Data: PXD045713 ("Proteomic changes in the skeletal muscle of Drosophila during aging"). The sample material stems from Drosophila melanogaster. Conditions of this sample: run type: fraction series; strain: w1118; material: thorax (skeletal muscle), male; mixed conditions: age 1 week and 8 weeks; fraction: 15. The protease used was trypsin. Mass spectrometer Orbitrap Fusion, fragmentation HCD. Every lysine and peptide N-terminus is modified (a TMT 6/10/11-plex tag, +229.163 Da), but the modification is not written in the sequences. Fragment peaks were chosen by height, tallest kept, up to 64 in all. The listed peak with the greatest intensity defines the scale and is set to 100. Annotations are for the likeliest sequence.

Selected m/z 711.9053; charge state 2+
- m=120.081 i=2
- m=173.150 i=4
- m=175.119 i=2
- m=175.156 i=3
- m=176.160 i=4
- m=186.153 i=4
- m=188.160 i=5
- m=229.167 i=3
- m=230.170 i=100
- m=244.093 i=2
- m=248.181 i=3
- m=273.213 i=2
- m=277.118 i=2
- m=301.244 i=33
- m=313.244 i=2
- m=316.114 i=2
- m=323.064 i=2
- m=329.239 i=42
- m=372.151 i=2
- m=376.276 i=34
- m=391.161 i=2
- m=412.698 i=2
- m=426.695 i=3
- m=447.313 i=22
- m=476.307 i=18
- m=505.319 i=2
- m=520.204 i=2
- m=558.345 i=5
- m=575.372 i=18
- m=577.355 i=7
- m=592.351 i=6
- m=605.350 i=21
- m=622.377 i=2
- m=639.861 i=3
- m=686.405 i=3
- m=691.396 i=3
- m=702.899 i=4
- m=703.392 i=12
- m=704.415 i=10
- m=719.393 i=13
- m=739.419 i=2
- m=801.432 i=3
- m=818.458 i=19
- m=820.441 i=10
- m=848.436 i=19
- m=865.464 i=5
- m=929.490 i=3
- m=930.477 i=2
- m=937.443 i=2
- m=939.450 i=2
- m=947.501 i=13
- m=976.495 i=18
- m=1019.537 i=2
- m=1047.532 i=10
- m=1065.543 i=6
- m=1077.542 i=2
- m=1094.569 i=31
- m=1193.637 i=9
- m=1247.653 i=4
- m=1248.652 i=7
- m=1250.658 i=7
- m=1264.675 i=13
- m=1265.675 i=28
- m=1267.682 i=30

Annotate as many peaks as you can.
- 376.276: y1 +K
- 447.313: y2 +A
- 575.372: y3 +Q
- 704.415: y4 +E
- 818.458: y5 +N
- 947.501: y6 +E
- 1094.569: y7 +F
- 329.239: b1 +V
- 476.307: b2 +F
- 605.350: b3 +E
- 719.393: b4 +N
- 848.436: b5 +E
- 976.495: b6 +Q
- 1047.532: b7 +A
- 558.345: y3-NH3
- 686.405: y4-H2O
- 801.432: y5-NH3
- 929.490: y6-H2O
- 930.477: y6-NH3
- 1077.542: y7-NH3
- 301.244: a1
- 577.355: a3
- 691.396: a4
- 820.441: a5
- 1019.537: a7
- 702.899: precursor-H2O^2
- 703.392: precursor-NH3^2
- 244.093: EN internal
- 277.118: FE internal
- 372.151: NEQ internal
- 391.161: FEN internal
- 520.204: FENE internal
- 120.081: F immonium
- 230.170: intact tag

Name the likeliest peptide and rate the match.
VFENEQAK
Confidence: 99%
Lower-ranked matches: nothing close

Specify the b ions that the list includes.
b1, b2, b3, b4, b5, b6 and b7.

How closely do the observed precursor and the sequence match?
Using the theoretical m/z of 711.9033, one obtains an error of +2.8 ppm.

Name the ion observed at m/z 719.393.
The peak at m/z 719.393 is b4: the first 4 residues (VFEN), charge 1+.